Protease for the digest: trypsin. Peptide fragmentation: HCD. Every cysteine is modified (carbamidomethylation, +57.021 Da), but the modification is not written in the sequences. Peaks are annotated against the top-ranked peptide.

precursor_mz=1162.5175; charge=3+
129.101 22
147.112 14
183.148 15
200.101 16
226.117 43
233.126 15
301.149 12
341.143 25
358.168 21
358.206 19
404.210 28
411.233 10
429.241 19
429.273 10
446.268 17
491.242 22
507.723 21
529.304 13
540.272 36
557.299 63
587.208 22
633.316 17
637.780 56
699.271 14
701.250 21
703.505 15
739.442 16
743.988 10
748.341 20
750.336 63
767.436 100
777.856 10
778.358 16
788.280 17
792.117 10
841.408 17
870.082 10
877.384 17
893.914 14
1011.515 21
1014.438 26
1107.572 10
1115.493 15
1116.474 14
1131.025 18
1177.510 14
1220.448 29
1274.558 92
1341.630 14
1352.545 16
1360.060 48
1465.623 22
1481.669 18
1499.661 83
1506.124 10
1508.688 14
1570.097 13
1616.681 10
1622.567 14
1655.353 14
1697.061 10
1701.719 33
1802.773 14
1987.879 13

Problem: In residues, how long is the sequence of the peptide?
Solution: 33 residues in total.

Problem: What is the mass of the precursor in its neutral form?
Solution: A neutral mass of 3484.531 Da follows from (m/z − 1.00728) × 3.

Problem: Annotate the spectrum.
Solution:
| m/z | ion |
|---|---|
| 147.112 | y1 |
| 404.210 | y4 |
| 491.242 | y5 |
| 633.316 | y7 |
| 748.341 | y8 |
| 877.384 | y9 |
| 1014.438 | y10 |
| 507.723 | y10^2 |
| 1177.510 | y11 |
| 1274.558 | y12 |
| 637.780 | y12^2 |
| 1499.661 | y14 |
| 750.336 | y14^2 |
| 1701.719 | y16 |
| 1360.060 | y25^2 |
| 358.206 | b4 |
| 429.241 | b5 |
| 557.299 | b6 |
| 767.436 | b8 |
| 1107.572 | b11 |
| 777.856 | b15^2 |
| 129.101 | y1-H2O |
| 1481.669 | y14-H2O |
| 411.233 | b5-H2O |
| 540.272 | b6-NH3 |
| 529.304 | a6 |
| 739.442 | a8 |
| 200.101 | internal-AQ |
| 226.117 | internal-QP |
| 301.149 | internal-ASAA |
| 341.143 | internal-PEN |
| 358.168 | internal-SAAQ |
| 587.208 | internal-PENMD |
| 701.250 | internal-PENMDN |
| 778.358 | b15^2 13C |

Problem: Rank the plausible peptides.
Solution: KASAAQPIPENMDNSMVSDPQPYHEDAASGAEK (99%)

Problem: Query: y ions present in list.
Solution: y1, y4, y5, y7, y8, y9, y10, y11, y12, y14, y16 and y25.

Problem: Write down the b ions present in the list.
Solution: b4, b5, b6, b8, b11 and b15.

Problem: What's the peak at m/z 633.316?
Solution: m/z 633.316 is due to y7, that is, the last 7 residues (AASGAEK), charge 1+.

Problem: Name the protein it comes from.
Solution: Acrosomal protein KIAA1210 (KIAA1210, Q9ULL0), residues 630 to 662.